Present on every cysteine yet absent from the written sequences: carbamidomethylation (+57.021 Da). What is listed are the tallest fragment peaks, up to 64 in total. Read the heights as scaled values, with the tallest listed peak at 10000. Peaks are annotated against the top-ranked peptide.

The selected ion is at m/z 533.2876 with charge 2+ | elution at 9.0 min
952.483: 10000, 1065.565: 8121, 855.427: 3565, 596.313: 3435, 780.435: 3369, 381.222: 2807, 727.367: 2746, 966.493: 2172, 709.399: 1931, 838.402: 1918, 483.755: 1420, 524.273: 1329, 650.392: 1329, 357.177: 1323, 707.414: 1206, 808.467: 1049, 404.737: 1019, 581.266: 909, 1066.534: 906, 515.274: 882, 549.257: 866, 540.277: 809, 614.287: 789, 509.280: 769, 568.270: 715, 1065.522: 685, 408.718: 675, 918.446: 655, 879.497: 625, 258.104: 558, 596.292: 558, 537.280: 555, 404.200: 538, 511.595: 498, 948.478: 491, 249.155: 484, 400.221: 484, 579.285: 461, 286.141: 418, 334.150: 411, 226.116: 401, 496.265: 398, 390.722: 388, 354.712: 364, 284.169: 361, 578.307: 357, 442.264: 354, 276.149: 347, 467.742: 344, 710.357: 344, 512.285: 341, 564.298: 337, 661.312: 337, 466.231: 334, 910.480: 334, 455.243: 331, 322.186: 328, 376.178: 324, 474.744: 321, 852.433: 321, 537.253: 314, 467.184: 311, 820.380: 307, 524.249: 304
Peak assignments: 467.74 (y8-18(2+)), 524.27 (parent-18(2+)), 614.29 (y5), 710.36 (y6-17), 727.37 (y6), 838.40 (y7-17), 855.43 (y7), 952.48 (y8), 1065.57 (parent)
What it could be:
#1 LPQLSQHDK | 95%
Calculated mass: 1064.5615 Da | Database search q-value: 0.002 | Species: Saccharomyces cerevisiae | Observed mass: 1064.561 Da

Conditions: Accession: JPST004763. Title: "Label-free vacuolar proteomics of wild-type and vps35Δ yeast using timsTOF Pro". The specimen is from Saccharomyces cerevisiae. Sample details: strain: BY4741; material: isolated vacuoles; genotype: vps35 deletion; time: stationary phase. Peptides were generated by digestion with trypsin. The instrument was timsTOF Pro.